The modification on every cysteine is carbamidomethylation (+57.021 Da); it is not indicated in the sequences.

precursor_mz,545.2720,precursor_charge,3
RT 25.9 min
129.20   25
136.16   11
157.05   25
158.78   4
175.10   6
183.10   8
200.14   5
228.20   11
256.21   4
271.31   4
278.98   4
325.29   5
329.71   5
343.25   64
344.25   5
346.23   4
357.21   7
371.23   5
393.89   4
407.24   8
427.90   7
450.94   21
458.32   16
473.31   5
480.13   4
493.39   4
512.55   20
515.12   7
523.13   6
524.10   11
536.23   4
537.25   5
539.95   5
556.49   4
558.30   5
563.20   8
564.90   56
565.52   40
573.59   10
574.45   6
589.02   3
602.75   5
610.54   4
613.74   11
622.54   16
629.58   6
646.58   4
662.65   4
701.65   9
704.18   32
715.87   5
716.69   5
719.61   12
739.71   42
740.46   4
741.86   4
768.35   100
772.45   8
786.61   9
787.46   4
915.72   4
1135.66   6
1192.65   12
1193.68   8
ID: VGAYDPMKAKDDPAR
Conf.: almost certain, 99%
Modifications: none
Molecular formula: C70H112N20O23S
Precursor mass error: +0.7 ppm
Bonds covered: 10 of 14
Species: Methylorubrum extorquens
Observed mass: 1632.794 Da
Residues whose order the peaks leave open: P6-M7, A9-D11, P13-A14
Annotation:
mz,ion
129.20,a2+
136.16,Y immonium
157.05,b2+ or y1-H2O+
175.10,y1+
200.14,a3+
228.20,b3+
325.29,y3-H2O+
343.25,y3+
450.94,y8++
458.32,y4+
512.55,y14+++
564.90,y10++
589.02,b11++
622.54,y11++
646.58,b12++
704.18,y12++
739.71,y13++
768.35,y14++
772.45,y7+

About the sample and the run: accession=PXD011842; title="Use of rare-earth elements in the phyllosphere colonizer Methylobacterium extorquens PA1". Biological source: Methylorubrum extorquens PA1. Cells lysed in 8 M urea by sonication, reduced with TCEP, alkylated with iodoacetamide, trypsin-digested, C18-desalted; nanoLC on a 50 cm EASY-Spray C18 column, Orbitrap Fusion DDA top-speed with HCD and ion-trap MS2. The sample: strain: PA1; material: bacterial cells. Digestion enzyme: trypsin. Spectra from Orbitrap Fusion, fragmentation method HCD. Fragment masses are of low resolution, good to about 0.5 m/z.